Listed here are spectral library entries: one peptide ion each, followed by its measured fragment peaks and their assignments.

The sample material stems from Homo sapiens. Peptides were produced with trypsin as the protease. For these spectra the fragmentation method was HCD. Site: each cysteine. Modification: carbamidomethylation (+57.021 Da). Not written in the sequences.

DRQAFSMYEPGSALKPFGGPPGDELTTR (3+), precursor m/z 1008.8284
mz[110.072]=56
mz[120.082]=44 = immonium F
mz[129.103]=602
mz[136.076]=39 = immonium Y
mz[217.134]=53
mz[224.104]=46 = int(PGS-H2O)
mz[242.114]=44 = int(PGS)
mz[242.186]=101 = int(LK)
mz[295.142]=63
mz[312.179]=147
mz[313.152]=76 = int(PGSA)
mz[426.238]=73 = int(PGSAL)
mz[543.329]=71
mz[554.332]=154 = int(PGSALK)
mz[618.300]=41 = b_5+
mz[619.346]=147 = y_5+
mz[672.335]=225 = y_13++
mz[689.913]=58
mz[711.811]=76 = b_13-H2O++
mz[720.818]=47 = b_13++
mz[736.383]=131 = y_14++
mz[737.372]=59
mz[794.420]=44
mz[836.373]=62 = b_7+
mz[842.948]=128
mz[843.452]=150
mz[888.442]=46 = y_8+
mz[889.932]=60 = b_16++
mz[900.465]=47 = y_18++
mz[948.999]=104 = y_19++
mz[960.504]=215
mz[970.480]=41 = y_27+++
mz[970.822]=136 = y_27+++ iso1
mz[971.143]=97
mz[974.010]=41
mz[983.451]=41
mz[985.498]=168 = y_9+
mz[999.433]=104 = b_8+
mz[1002.813]=42 = parent-H2O+++
mz[1010.802]=61
mz[1042.520]=78 = y_10+
mz[1099.545]=138 = y_11+
mz[1100.534]=86
mz[1106.612]=99
mz[1107.600]=57
mz[1115.085]=75
mz[1115.589]=116
mz[1128.483]=493 = b_9+
mz[1159.518]=50
mz[1203.559]=47 = b_23++
mz[1204.073]=88
mz[1246.609]=70 = y_12+
mz[1325.633]=44
mz[1343.664]=1000 = y_13+
mz[1377.646]=45
mz[1406.677]=74
mz[1412.630]=43 = a_13+
mz[1440.627]=139 = b_13+
mz[1471.745]=59 = y_14+
mz[1525.713]=67 = a_14+
mz[1553.712]=248 = b_14+
mz[1554.720]=277 = b_14+ iso1
mz[1555.696]=122
mz[1681.809]=115 = b_15+
Assignment confidence: confident, 99%